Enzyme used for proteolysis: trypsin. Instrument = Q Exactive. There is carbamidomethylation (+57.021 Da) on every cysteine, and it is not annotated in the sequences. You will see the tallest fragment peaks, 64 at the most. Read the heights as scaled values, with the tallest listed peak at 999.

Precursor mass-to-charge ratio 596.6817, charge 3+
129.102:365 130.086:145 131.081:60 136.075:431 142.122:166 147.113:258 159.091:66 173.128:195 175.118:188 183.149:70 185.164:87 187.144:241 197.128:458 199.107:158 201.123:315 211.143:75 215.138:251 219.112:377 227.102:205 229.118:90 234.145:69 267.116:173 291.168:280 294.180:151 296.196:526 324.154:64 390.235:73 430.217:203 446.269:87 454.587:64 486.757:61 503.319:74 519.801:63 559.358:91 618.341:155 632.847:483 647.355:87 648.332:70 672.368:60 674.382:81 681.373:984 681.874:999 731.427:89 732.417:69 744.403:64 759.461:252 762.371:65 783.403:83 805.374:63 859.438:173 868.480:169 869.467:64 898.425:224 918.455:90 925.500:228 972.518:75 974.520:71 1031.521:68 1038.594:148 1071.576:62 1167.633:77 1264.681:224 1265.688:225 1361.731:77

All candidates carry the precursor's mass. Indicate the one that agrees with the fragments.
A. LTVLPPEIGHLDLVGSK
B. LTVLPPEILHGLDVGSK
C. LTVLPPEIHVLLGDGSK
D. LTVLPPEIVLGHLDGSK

Best fit: A

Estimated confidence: near certain
What each peak is:
147.113  y1
234.145  y2
291.168  y3
390.235  y4
503.319  y5
618.341  y6
731.427  y7
868.480  y8
925.500  y9
1038.594  y10
519.801  y10++
1167.633  y11
1264.681  y12
632.847  y12++
1361.731  y13
681.373  y13++
215.138  b2
129.102  y1-H2O
130.086  y1-NH3
672.368  y13-H2O++
197.128  b2-H2O
296.196  b3-H2O
732.417  b7-H2O
187.144  a2
173.128  internal-TV-CO
183.149  internal-LP-CO
199.107  internal-PE-CO
201.123  internal-TV
211.143  internal-LP
227.102  internal-PE
229.118  internal-LD
324.154  internal-PPE
681.874  y13++ 13C
1265.688  y12 13C